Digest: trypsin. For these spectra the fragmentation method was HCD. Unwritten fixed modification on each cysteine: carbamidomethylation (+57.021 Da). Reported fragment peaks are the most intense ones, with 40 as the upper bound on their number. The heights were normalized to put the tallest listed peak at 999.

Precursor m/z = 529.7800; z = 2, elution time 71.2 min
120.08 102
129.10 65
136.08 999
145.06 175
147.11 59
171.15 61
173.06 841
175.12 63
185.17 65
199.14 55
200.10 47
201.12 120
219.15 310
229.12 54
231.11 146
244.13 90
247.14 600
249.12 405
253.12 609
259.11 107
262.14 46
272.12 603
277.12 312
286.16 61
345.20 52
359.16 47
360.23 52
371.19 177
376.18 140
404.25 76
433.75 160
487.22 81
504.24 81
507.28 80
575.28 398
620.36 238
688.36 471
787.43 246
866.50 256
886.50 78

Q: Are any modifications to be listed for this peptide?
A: Yes; carbamylation on the N-terminus.

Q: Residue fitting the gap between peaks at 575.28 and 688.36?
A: They sit 113.08 apart, and that matches leucine or isoleucine (L/I) (residue mass 113.08).

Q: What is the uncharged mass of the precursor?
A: Result 1057.545 Da; calc: (m/z − 1.00728) × 2.

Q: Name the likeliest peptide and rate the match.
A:
#1 (+43.01)-EVVIAQNDK - high

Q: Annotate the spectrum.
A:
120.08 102 none
129.10 65 y1-H2O
136.08 999 none
145.06 175 a1
147.11 59 y1
171.15 61 int VV-CO
173.06 841 b1
175.12 63 none
185.17 65 none
199.14 55 int VV
200.10 47 int AQ
201.12 120 none
219.15 310 none
229.12 54 none
231.11 146 none
244.13 90 a2
247.14 600 none
249.12 405 none
253.12 609 none
259.11 107 none
262.14 46 y2
272.12 603 b2
277.12 312 none
286.16 61 none
345.20 52 none
359.16 47 y3-NH3
360.23 52 none
371.19 177 b3
376.18 140 y3
404.25 76 none
433.75 160 none
487.22 81 y4-NH3
504.24 81 y4
507.28 80 none
575.28 398 y5
620.36 238 none
688.36 471 y6
787.43 246 y7
866.50 256 none
886.50 78 y8

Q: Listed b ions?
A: b1, b2 and b3.